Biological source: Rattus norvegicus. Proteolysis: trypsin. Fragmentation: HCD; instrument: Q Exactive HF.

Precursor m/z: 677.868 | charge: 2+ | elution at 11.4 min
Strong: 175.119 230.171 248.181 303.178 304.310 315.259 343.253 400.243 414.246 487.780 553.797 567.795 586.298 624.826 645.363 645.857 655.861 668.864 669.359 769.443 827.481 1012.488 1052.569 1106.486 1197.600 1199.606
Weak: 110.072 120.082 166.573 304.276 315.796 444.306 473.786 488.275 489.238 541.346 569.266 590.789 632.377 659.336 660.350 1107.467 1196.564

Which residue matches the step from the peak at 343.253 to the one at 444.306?
The two peaks differ by 101.053; this matches threonine (T), residue mass 101.048.

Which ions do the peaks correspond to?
{"Imm-H": 110.072, "y1": 175.119, "cleaved tag": 230.171, "y2": 303.178, "a1": 315.259, "b1": 343.253, "b2": 444.306, "y4": 489.238, "y5-NH3": 569.266, "y5": 586.298, "b4": 632.377, "precursor-H2O²⁺": 668.864, "precursor-NH3²⁺": 669.359, "b5": 769.443, "y9": 1012.488, "b8": 1052.569}

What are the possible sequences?
(tmt)-LTTSHPGEQR
Confidence: 0.99

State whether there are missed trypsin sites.
Zero missed sites.

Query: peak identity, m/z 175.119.
Assignment for m/z 175.119: y1, i.e. the last residue (R), charge 1+.